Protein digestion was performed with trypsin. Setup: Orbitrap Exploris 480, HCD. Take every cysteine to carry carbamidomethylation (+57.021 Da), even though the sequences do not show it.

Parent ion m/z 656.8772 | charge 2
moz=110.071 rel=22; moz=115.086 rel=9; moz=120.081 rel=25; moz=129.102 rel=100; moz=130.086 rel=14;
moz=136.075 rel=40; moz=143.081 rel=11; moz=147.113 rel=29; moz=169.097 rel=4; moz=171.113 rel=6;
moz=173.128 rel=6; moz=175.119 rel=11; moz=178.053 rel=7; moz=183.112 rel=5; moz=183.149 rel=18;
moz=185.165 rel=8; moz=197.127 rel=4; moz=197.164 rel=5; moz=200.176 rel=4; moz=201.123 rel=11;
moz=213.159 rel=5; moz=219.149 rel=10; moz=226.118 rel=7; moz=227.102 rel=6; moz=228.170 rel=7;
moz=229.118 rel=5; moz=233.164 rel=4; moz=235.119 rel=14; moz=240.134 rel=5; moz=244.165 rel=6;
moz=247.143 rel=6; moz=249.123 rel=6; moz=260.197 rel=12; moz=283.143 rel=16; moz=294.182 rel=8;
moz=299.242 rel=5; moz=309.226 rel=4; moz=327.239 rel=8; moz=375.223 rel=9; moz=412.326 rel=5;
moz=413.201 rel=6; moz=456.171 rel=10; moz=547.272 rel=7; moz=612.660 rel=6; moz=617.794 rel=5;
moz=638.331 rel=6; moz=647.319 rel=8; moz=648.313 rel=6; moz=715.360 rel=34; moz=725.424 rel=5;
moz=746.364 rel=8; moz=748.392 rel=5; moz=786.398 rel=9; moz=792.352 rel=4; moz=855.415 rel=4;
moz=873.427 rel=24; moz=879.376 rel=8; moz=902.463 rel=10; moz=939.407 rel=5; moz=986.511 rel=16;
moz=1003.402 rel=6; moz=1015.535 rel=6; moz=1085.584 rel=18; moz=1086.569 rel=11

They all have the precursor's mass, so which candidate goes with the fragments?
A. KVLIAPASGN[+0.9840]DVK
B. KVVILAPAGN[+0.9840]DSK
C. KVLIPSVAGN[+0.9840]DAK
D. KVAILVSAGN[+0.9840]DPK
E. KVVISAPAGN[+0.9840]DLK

E
Matched fragment ions of the b and y series: 3 for A, 6 for B, 3 for C, 4 for D and 11 for E.

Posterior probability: 0.95
Peak identities:
129.102,y1-H2O
130.086,y1-NH3
147.113,y1
200.176,a2
226.118,internal-PAG
228.170,b2
240.134,internal-APA
260.197,y2
299.242,a3
309.226,b3-H2O
327.239,b3
375.223,y3
456.171,internal-PAGN[+0.9840]D
547.272,y5
715.360,y7
786.398,y8
855.415,y9-H2O
873.427,y9
986.511,y10
1085.584,y11